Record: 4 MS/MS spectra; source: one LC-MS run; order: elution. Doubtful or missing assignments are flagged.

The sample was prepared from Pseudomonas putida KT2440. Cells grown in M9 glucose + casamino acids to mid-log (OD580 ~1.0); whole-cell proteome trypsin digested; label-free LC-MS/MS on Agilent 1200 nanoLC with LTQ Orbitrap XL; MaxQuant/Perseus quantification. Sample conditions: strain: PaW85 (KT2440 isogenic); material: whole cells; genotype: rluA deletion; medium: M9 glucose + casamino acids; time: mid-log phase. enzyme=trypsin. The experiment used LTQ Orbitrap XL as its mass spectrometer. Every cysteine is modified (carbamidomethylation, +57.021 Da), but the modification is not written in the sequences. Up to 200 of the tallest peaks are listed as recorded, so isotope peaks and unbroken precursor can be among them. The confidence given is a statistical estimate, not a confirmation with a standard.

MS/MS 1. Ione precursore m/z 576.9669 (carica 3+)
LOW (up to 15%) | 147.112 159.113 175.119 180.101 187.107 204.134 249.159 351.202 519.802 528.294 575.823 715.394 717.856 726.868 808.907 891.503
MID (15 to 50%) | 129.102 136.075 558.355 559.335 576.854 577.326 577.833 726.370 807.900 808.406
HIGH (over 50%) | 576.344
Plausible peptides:
* IYQRPFGGQSKDFGK as its M+1 isotope: high, 90%
Fragment assignments: 129.102 y1-H2O, 136.075 Imm-Y, 147.112 y1, 187.107 y2-NH3, 204.134 y2, 249.159 a2, 351.202 y3, 717.856 y13-NH3++, 726.370 y13++, 726.868 y13++ iso1, 807.900 y14++, 808.406 y14++ iso1, 808.907 y14++ iso2

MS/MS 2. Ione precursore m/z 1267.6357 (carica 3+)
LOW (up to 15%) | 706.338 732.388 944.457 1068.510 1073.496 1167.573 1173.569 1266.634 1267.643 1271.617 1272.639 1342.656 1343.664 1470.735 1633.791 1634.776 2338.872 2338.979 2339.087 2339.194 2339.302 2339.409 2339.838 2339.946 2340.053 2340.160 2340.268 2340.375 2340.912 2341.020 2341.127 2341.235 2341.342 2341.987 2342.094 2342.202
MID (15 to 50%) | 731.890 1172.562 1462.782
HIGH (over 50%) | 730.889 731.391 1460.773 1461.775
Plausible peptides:
* IQVAM(+15.99)GDVTHVASETIQGYRVVRSFGGEAYEQQR as its M+3 isotope: low, 55%
* other: low, 45%
Fragment assignments: 1068.510 b10, 1167.573 b11, 1266.634 p+++, 1271.617 y22-H2O++

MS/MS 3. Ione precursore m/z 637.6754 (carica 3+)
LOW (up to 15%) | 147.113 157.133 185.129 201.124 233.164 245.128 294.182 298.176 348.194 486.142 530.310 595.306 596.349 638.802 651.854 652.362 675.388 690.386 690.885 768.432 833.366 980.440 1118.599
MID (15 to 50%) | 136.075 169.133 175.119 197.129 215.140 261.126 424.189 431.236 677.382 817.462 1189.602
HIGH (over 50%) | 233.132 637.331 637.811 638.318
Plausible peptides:
* M(+15.99)LYAIIASDVANSLEKR as its M+1 isotope: moderate, 80%
* other: very low, 20%
Fragment assignments: 136.075 Imm-Y, 157.133 internal-AI-CO, 175.119 y1, 185.129 internal-AI, 197.129 b2-CH4SO, 201.124 internal-SL, 233.132 a2, 261.126 b2, 348.194 internal-LYA, 424.189 b3, 595.306 y11++, 651.854 y12++, 817.462 y7, 1118.599 y10, 1189.602 y11

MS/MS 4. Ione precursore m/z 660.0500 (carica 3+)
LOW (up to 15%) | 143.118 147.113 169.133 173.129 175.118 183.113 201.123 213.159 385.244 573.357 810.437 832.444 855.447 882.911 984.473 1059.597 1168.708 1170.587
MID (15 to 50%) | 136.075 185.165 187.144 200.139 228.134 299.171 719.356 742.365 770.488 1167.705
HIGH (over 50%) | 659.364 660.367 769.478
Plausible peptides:
* NLAVGLGNAPSTIPVIEALK as its M+1 isotope: high, 85%
* NLAVGLGNAPSTIPVLEALK as its M+1 isotope: very low, 5%
These differ only by I and L, which have the same mass.
Fragment assignments (best match): 147.113 y1, 185.165 internal-VI-CO, 200.139 a2, 213.159 internal-VI, 228.134 b2, 299.171 b3, 385.244 y7++, 573.357 y5, 769.478 y7, 770.488 y7 iso1, 810.437 b9, 1167.705 y11, 1168.708 y11 iso1